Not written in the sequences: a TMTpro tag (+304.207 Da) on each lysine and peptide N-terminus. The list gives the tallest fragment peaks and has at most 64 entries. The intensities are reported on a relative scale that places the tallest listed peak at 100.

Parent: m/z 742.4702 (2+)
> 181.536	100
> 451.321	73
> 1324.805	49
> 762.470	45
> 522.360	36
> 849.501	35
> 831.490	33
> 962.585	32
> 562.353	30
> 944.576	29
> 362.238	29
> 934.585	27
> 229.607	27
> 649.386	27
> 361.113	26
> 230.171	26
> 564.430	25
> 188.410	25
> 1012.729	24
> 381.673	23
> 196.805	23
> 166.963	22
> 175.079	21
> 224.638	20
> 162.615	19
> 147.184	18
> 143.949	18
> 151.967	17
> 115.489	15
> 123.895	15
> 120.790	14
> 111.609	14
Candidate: GLSSLSLAK
Confidence: 99%
Mods: only the fixed ones | Monoisotopic mass: 1482.9267 Da | Bonds covered: 7 of 8 | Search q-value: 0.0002 | Protein match: Rho guanine nucleotide exchange factor 2 (Arhgef2, Q60875) | Residues: 140-148 | Observed mass: 1482.926 Da
What each peak is:
451.321	y(1) +K
522.360	y(2) +A
362.238	b(1) +G
562.353	b(3) +LS
649.386	b(4) +S
762.470	b(5) +L
849.501	b(6) +S
962.585	b(7) +L
831.490	b(6)-H2O
944.576	b(7)-H2O

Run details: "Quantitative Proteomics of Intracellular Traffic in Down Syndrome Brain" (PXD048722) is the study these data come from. The sample material stems from Mus musculus. Conditions of this sample: strain: Ts65Dn x B6C3F1 offspring; material: cerebral cortex synaptic fraction; extract: Triton-insoluble synaptic fraction. enzyme=trypsin. What were the spectra measured on? Orbitrap Fusion.